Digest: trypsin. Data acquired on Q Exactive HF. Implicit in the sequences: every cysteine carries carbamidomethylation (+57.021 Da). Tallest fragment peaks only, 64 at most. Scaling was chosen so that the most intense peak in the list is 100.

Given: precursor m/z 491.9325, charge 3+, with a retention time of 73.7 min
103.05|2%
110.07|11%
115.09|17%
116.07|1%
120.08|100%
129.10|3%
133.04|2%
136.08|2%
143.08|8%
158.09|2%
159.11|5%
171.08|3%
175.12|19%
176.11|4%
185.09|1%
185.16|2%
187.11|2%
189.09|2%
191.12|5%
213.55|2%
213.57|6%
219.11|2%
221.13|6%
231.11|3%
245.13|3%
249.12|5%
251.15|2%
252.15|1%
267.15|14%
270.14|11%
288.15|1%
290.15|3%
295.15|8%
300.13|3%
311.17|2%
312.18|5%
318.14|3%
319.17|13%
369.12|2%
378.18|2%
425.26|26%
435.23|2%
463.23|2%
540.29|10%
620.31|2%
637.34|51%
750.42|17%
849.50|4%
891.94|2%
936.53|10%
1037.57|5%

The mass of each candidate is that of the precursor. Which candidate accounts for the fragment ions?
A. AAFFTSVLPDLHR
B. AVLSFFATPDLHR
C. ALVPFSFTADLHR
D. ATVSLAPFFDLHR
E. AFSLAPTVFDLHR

Option A. Matches among the b and y ions: 12 for A, 6 for B, 4 for C, 4 for D and 5 for E.

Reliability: 99%
Fragment ions:
Imm-H 110.07
a2 115.09
Imm-F 120.08
b2 143.08
y1-NH3 158.09
int SV-CO 159.11
int TS-H2O 171.08
y1 175.12
int SV 187.11
int TS 189.09
int AF-CO 191.12
int AF 219.11
int FT-CO 221.13
int FT-H2O 231.11
int FT 249.12
int LH 251.15
int FF-CO 267.15
int TSV-H2O 270.14
int TSV 288.15
b3 290.15
int FF 295.15
y2 312.18
y5++ 319.17
y3 425.26
int PDLH 463.23
y4 540.29
y5-NH3 620.31
y5 637.34
y6 750.42
y7 849.50
y8 936.53
y9 1037.57